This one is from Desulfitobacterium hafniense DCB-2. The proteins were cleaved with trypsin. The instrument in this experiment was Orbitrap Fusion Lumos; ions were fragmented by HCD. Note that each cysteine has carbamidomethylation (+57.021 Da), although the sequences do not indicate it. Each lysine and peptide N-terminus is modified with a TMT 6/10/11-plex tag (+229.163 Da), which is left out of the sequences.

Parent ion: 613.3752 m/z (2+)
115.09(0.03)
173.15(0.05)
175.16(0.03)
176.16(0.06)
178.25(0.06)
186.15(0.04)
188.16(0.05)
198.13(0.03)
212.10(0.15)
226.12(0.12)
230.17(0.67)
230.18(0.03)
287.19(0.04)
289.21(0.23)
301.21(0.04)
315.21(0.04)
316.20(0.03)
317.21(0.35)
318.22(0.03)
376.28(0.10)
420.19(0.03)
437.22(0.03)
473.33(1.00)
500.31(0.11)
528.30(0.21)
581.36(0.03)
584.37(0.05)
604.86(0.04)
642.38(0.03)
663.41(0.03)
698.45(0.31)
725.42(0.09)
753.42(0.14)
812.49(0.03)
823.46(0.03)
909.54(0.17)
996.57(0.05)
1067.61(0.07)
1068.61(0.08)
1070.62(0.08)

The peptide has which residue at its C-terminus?
It is lysine (K).

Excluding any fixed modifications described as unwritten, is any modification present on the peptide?
None.

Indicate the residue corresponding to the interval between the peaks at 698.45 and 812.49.
That is a gap of 114.04, so it matches asparagine (N) (residue mass 114.04).

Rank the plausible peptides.
* SPNPQPK, 98%

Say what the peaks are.
473.33: y2; 230.17: tag ion; 317.21: b1; 698.45: y4; 289.21: a1; 528.30: b3; 909.54: y6; 212.10: int(PN); 753.42: b5; 226.12: int(PQ); 500.31: a3; 376.28: y1; 725.42: a5; 584.37: y3-NH3; 604.86: p-NH3^2; 812.49: y5; 198.13: int(PQ-CO); 437.22: int(PNPQ)

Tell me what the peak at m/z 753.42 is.
The ion b5 gives the peak at m/z 753.42; it corresponds to the first 5 residues (SPNPQ), charge 1+.

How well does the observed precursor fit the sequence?
The mass error is +10.3 ppm, as the calculated m/z is 613.3689.

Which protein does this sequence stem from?
Propeptide PepSY amd peptidase M4 (Dhaf_1316, B8G254), residues 404 to 410.

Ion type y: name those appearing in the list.
y1, y2, y4, y5 and y6.